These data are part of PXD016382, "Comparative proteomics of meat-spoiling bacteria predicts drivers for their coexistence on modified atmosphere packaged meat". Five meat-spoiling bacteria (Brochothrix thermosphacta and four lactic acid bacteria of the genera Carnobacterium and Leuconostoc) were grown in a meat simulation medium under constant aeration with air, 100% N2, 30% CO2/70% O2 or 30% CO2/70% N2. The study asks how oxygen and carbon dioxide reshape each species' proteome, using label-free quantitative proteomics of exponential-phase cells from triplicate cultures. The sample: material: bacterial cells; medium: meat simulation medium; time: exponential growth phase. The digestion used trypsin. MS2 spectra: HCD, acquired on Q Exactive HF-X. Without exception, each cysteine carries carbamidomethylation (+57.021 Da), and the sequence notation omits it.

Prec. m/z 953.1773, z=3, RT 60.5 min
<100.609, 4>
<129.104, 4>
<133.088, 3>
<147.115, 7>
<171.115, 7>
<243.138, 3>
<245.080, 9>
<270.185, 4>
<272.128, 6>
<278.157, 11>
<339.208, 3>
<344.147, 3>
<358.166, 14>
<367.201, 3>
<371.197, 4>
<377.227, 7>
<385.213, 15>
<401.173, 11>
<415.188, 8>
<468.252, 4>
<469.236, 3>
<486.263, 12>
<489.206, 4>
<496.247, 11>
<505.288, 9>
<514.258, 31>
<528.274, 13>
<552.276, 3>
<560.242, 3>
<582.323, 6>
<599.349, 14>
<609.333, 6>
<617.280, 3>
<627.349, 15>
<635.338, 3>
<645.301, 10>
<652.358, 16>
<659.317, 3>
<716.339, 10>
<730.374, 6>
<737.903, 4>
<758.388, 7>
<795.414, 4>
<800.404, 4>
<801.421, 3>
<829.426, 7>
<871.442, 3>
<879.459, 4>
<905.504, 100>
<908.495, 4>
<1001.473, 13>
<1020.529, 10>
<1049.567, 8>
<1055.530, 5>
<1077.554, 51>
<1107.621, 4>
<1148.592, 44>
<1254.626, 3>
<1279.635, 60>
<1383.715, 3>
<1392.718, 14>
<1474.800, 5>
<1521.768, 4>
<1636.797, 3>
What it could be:
* VVDHTTAALM[+15.9949]LTNPNTLGLFEEDIVK (90%)
Modifications: oxidation on M10 | Backbone bonds with an ion: 8 of 25 | Source protein: Probable glycine dehydrogenase (decarboxylating) subunit 2 (gcvPB, A0A2X0QD22) | Measured neutral mass: 2856.510 Da
Assigned peaks: 147.12 (y1); 879.46 (y7); 1049.57 (y9); 1474.80 (y13); 737.90 (y13++); 795.41 (b8); 908.50 (b9); 1055.53 (b10); 528.27 (b10++); 635.34 (b12++); 1383.72 (b13); 129.10 (y1-H2O)
Likely co-fragmented peptide: IGVDEIMAGDPGVFQVMK (2+, m/z 953.49): 171.12 (b2); 270.19 (b3); 278.16 (y2); 377.23 (y3); 385.21 (b4); 505.29 (y4); 514.26 (b5); 652.36 (y5); 758.39 (b7); 829.43 (b8); 905.50 (y8); 1001.47 (b10); 1020.53 (y9); 1077.55 (y10); 1148.59 (y11); 1254.63 (b13); 1279.64 (y12); 1392.72 (y13); 1521.77 (y14); 1636.80 (y15)